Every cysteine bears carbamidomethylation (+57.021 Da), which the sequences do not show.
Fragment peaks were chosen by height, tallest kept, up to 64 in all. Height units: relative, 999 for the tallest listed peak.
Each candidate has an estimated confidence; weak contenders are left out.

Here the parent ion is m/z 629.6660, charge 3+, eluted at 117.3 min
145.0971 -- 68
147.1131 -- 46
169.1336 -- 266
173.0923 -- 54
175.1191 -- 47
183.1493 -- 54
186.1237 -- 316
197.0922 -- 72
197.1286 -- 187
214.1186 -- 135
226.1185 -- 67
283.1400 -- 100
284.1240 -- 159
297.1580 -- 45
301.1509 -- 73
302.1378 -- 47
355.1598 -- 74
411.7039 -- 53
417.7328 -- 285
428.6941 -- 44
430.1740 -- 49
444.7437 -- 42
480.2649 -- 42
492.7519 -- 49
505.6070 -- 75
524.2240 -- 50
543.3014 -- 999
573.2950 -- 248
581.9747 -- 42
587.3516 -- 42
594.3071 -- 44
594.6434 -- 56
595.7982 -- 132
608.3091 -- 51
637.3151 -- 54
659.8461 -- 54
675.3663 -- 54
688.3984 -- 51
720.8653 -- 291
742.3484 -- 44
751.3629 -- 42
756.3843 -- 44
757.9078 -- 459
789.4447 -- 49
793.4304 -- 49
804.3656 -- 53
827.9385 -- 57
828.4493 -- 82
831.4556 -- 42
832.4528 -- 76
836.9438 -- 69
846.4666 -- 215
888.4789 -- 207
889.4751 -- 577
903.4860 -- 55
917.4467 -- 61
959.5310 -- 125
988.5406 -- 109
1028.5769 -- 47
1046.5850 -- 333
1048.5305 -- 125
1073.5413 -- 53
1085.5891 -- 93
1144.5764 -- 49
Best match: (ac)-TASAPVKPGSDLRDQFR (confident)
Mods: acetylation on the N-terminus | Chemical formula: C81H131N25O27 | Calculated mass: 1885.9646 Da | Mass error: +6.1 ppm | Explained intensity: 21% | Bond coverage: 9 of 16 | Observed mass: 1885.976 Da | Stretches of unproven order: P5-V6, P8-D11, L12-R13, D14-F16
Matched peaks:
m/z 175.1191: y1 +R
m/z 283.1400: y4²⁺ +DQF
m/z 417.7328: y6²⁺ +LR
m/z 595.7982: y10²⁺
m/z 659.8461: y11²⁺ +K
m/z 757.9078: y13²⁺ +PV
m/z 793.4304: y14²⁺ +A
m/z 836.9438: y15²⁺ +S
m/z 581.9747: y16³⁺ +A
m/z 302.1378: b3 +(ac)-TAS
m/z 827.9385: y15-H2O²⁺
m/z 197.0922: b2-H2O
m/z 284.1240: b3-H2O
m/z 355.1598: b4-H2O

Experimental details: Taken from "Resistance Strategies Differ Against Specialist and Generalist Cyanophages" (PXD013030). Recorded for this sample: organism: Synechococcus; treatment: cyanophage infection. The sample was digested using trypsin. The measurements used Q Exactive as the mass spectrometer and HCD for fragmentation.